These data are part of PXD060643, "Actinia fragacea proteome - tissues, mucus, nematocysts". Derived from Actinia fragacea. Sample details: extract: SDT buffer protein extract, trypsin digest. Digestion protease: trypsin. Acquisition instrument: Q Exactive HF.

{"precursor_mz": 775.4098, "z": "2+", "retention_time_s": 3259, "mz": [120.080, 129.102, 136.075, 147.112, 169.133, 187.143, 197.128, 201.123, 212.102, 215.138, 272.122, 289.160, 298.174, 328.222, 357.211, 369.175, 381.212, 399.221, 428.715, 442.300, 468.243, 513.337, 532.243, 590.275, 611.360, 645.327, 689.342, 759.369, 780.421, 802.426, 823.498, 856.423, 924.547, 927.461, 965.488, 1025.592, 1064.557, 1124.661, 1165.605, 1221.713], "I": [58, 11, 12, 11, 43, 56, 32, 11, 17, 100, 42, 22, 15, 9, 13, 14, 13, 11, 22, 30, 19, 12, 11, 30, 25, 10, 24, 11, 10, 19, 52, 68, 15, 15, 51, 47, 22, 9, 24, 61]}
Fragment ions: 129.102 = a2 | 136.075 = immonium Y | 147.112 = y1 | 272.122 = b3 | 399.221 = internal IVGE | 468.243 = b5-H2O | 590.275 = y5 | 689.342 = y6 | 802.426 = y7 | 965.488 = y8 | 1064.557 = y9 | 1165.605 = y10
Peptide matches:
- VGDLTVYIVGEEQK | 99%
Mods: none; Molecular formula: C69H112N16O24; Error: +1.0 ppm; Backbone bonds with an ion: 8 of 13; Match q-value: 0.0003; Source protein: Uncharacterized protein ZK1073.1-like (LOC116302426, A0A6P8IKT5); Position in protein: 14-27; Order not shown by the fragments: V1-D3, G10-Q13
Likely co-fragmented peptide: YGIDATNVGDEGGFAPNIQDNR [z=3] - 289.160 = y2 | 532.243 = y4 | 645.327 = y5 | 759.369 = y6 | 856.423 = y7 | 927.461 = y8